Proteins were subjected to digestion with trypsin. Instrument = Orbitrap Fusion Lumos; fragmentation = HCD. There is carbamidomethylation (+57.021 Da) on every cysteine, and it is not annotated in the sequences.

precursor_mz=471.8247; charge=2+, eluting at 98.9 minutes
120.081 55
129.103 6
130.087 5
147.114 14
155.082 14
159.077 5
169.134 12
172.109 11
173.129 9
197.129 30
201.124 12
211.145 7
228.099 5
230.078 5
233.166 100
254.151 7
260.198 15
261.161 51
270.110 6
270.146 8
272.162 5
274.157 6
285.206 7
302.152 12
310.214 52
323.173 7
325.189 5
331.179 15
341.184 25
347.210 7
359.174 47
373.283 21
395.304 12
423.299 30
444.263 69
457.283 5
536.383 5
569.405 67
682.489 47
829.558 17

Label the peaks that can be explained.
mz,ion
120.081,F immonium
129.103,y1-H2O+
130.087,y1-NH3+
147.114,y1+
169.134,int(PV-CO)
197.129,int(PV)
211.145,int(LP)
233.166,a2+
260.198,y2+
261.161,b2+
285.206,y5++
310.214,int(LPV)
373.283,y3+
423.299,int(LPVI)
457.283,int(FLPV)
569.405,y5+
682.489,y6+
829.558,y7+

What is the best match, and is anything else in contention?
{"LFLPVILK": 0.99}

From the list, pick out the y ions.
y1, y2, y3, y5, y6 and y7.

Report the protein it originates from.
Glucoside xylosyltransferase 2 (GXYLT2, A0PJZ3), residues 197 to 204.